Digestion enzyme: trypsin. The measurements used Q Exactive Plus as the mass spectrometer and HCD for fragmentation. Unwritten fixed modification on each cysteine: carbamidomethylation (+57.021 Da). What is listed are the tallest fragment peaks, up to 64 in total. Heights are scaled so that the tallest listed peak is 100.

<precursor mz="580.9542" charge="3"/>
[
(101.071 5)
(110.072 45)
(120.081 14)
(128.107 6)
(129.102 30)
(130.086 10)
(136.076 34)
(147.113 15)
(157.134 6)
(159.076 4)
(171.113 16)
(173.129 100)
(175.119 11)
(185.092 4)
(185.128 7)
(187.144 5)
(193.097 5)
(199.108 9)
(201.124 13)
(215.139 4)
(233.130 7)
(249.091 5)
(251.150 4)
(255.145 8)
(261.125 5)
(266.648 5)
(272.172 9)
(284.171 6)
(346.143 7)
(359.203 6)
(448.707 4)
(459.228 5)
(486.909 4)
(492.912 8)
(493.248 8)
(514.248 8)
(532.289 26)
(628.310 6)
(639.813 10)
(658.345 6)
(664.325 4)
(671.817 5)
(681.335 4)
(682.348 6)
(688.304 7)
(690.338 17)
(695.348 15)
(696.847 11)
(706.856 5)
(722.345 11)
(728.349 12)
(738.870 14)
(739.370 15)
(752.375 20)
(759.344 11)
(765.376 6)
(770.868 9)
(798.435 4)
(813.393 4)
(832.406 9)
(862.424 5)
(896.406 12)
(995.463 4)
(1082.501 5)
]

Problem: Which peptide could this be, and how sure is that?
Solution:
1. SIPTM(ox)LSVHAEQM(ox)HK (prob. 99%)

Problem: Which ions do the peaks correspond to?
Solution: immonium Q at 101.071; immonium H at 110.072; y1-H2O at 129.102; y1-NH3 at 130.086; y1 at 147.113; a2 at 173.129; b2 at 201.124; y2 at 284.171; internal-PTM(ox) at 346.143; y7++ at 448.707; internal-IPTM(ox) at 459.228; y13+++ at 514.248; y11-CH4SO++ at 639.813; y11++ at 671.817; y5 at 688.304; y12-CH4SO++ at 690.338; y6-CH4SO at 695.348; y12++ at 722.345; y13-CH4SO++ at 738.870; y13-CH4SO++ isotope at 739.370; y6 at 759.344; y13++ at 770.868; y7-CH4SO at 832.406; y7 at 896.406; y8 at 995.463; y9 at 1082.501